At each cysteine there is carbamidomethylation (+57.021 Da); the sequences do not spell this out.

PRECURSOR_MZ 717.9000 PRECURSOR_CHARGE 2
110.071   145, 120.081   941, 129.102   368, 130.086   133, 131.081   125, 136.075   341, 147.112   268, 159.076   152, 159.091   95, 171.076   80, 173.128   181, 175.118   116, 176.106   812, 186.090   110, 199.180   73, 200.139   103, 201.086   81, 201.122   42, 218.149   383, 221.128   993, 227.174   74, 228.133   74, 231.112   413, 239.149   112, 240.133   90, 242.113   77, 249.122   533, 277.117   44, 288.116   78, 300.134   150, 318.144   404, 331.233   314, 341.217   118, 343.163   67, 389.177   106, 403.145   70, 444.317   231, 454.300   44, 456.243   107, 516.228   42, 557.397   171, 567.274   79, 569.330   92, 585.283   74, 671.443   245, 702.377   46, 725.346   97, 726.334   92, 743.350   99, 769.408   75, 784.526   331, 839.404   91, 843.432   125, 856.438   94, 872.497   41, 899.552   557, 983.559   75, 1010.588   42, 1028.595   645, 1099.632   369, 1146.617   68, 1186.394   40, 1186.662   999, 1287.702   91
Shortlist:
  FTSAEDLNLLIAK: good
PTMs: none
Calculated mass: 1433.7766 Da
Explained intensity: 73%
Cleavages seen: 12 of 12
Stretches of unproven order: none
Matched peaks:
110.071   145 (n/a), 120.081   941 (immonium F), 129.102   368 (y1-H2O), 130.086   133 (y1-NH3), 131.081   125 (int SA-CO), 136.075   341 (n/a), 147.112   268 (y1), 159.076   152 (int SA), 159.091   95 (n/a), 171.076   80 (n/a), 173.128   181 (n/a), 175.118   116 (n/a), 176.106   812 (n/a), 186.090   110 (n/a), 199.180   73 (int LL-CO), 200.139   103 (y2-H2O), 201.086   81 (int AE), 201.122   42 (y2-NH3), 218.149   383 (y2), 221.128   993 (a2), 227.174   74 (int LL), 228.133   74 (int LN), 231.112   413 (b2-H2O), 239.149   112 (n/a), 240.133   90 (n/a), 242.113   77 (n/a), 249.122   533 (b2), 277.117   44 (n/a), 288.116   78 (int SAE), 300.134   150 (n/a), 318.144   404 (b3-H2O), 331.233   314 (y3), 341.217   118 (int LNL), 343.163   67 (n/a), 389.177   106 (b4-H2O), 403.145   70 (int SAED), 444.317   231 (y4), 454.300   44 (int LNLL), 456.243   107 (int DLNL), 516.228   42 (n/a), 557.397   171 (y5), 567.274   79 (n/a), 569.330   92 (n/a), 585.283   74 (n/a), 671.443   245 (y6), 702.377   46 (n/a), 725.346   97 (n/a), 726.334   92 (n/a), 743.350   99 (n/a), 769.408   75 (n/a), 784.526   331 (y7), 839.404   91 (n/a), 843.432   125 (n/a), 856.438   94 (n/a), 872.497   41 (n/a), 899.552   557 (y8), 983.559   75 (n/a), 1010.588   42 (y9-H2O), 1028.595   645 (y9), 1099.632   369 (y10), 1146.617   68 (n/a), 1186.394   40 (n/a), 1186.662   999 (y11), 1287.702   91 (y12)

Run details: The sample was taken from Homo sapiens. Spectra were acquired by HCD fragmentation.